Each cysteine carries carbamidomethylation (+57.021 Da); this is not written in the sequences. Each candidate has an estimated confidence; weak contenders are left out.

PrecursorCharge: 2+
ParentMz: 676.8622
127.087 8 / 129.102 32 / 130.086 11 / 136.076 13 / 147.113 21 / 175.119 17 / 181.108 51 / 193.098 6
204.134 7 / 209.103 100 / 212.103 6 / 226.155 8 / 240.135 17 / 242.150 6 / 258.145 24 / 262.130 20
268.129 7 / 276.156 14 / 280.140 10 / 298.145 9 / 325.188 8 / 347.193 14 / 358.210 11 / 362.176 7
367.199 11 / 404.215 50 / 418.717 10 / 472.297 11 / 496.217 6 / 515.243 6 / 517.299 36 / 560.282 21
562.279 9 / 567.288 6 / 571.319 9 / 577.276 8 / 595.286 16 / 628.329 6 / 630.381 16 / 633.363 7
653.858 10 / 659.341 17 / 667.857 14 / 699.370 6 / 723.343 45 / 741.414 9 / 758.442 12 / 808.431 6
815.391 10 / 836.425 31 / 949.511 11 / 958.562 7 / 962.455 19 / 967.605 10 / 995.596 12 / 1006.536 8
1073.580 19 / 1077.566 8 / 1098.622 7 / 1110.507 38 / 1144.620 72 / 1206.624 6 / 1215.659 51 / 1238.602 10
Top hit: HAAS(+27.99)TVQILGAEK - fair / HAAST(+27.99)VQILGAEK - speculative
The fragments leave the site open.
Taxon: Mus musculus; Measured neutral mass: 1351.710 Da
Fragment assignments (first sequence): 209.103 [b2], 1144.620 [y11], 1215.659 [y12], 181.108 [a2], 404.215 [y4], 723.343 [b7], 517.299 [y5], 129.102 [y1-H2O], 836.425 [b8], 258.145 [y2-H2O], 147.113 [y1], 262.130 [b3-H2O], 1073.580 [y10], 595.286 [b6], 630.381 [y6], 667.857 [parent-H2O++], 276.156 [y2], 347.193 [y3], 758.442 [y7], 949.511 [b9], 130.086 [y1-NH3], 280.140 [b3], 418.717 [b8++], 741.414 [y7-NH3], 298.145 [b6++], 1077.566 [b11], 577.276 [b6-H2O], 1006.536 [b10], 362.176 [b7++], 958.562 [y9], 496.217 [b5], 1206.624 [b12], 808.431 [a8], 242.150 [int QI], 567.288 [a6]

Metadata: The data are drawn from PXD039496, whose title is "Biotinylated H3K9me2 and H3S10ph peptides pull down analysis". Sampled organism(s): Mus musculus. Conditions of this sample: strain: EGFP-SSC cell line; material: spermatogonial stem cell lysate; treatment: H3K9me2 peptide bait; time: 48 h differentiation co-culture; extract: biotin-streptavidin peptide pull-down, on-bead digest. Proteolysis was carried out with trypsin. The data come from Orbitrap Fusion Lumos. These are deconvoluted peaks, so an ion of higher charge, the precursor included, can appear at its 1+ m/z.